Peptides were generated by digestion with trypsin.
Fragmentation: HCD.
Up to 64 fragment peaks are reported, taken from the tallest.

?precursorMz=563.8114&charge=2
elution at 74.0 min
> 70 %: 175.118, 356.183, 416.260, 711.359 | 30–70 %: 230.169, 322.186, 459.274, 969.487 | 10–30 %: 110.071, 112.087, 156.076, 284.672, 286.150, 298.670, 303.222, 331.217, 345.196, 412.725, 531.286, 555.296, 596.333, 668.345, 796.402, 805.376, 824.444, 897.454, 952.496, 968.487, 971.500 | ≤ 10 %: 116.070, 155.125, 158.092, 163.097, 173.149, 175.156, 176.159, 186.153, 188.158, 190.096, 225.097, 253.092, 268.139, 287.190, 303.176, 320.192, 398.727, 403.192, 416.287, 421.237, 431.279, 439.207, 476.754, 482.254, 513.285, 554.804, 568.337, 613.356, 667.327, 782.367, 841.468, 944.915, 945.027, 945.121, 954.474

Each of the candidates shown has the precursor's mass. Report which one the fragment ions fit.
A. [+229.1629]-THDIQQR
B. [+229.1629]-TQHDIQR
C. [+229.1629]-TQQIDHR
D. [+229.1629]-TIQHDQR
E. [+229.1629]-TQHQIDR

Answer: B
Number of matched b and y ions: 8 for A, 15 for B, 7 for C, 8 for D and 9 for E.

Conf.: 99%
Fragment assignments:
m/z 175.12: y1+
m/z 303.18: y2+
m/z 416.26: y3+
m/z 531.29: y4+
m/z 668.35: y5+
m/z 796.40: y6+
m/z 331.22: b1+
m/z 459.27: b2+
m/z 596.33: b3+
m/z 711.36: b4+
m/z 356.18: b4++
m/z 824.44: b5+
m/z 412.73: b5++
m/z 952.50: b6+
m/z 476.75: b6++
m/z 158.09: y1-NH3+
m/z 286.15: y2-NH3+
m/z 303.22: a1+
m/z 431.28: a2+
m/z 568.34: a3+
m/z 554.80: precursor-H2O++
m/z 555.30: precursor-NH3++
m/z 225.10: internal HD-CO
m/z 253.09: internal HD
m/z 110.07: imm H
m/z 112.09: imm R-NH3
m/z 230.17: whole tag